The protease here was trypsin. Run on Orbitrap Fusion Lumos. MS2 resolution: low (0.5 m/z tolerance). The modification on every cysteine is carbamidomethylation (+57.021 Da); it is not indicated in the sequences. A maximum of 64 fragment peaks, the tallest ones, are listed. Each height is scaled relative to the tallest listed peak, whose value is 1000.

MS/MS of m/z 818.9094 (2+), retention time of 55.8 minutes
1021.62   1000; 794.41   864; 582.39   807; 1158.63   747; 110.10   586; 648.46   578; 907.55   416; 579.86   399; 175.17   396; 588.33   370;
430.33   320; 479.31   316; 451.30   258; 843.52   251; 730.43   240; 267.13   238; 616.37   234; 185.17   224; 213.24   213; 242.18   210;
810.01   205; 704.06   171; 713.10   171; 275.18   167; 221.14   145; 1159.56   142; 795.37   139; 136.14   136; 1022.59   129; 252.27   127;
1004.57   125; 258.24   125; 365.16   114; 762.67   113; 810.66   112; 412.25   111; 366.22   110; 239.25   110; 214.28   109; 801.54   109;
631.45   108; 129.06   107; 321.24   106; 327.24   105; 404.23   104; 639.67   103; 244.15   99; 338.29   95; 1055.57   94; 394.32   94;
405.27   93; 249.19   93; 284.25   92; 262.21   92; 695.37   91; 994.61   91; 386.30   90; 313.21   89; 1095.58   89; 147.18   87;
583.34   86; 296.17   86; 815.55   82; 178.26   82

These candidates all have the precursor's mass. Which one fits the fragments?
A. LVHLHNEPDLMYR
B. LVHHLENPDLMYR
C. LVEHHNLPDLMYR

C, LVEHHNLPDLMYR.

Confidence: fairly high
Ion assignments:
110.10  Imm-H
136.14  Imm-Y
175.17  y1
185.17  a2
213.24  b2
321.24  y2-17
338.29  y2
451.30  a4 or y3-18
479.31  b4
579.86  y9^2+
582.39  y4
583.34  y4 13C
616.37  b5
648.46  y10^2+
713.10  y11^2+
730.43  b6
762.67  y12^2+
794.41  y6
795.37  y6 13C
810.01  p-18^2+
815.55  a7
843.52  b7
907.55  y7
1004.57  y8-17
1021.62  y8
1022.59  y8 13C
1055.57  b9
1158.63  y9
1159.56  y9 13C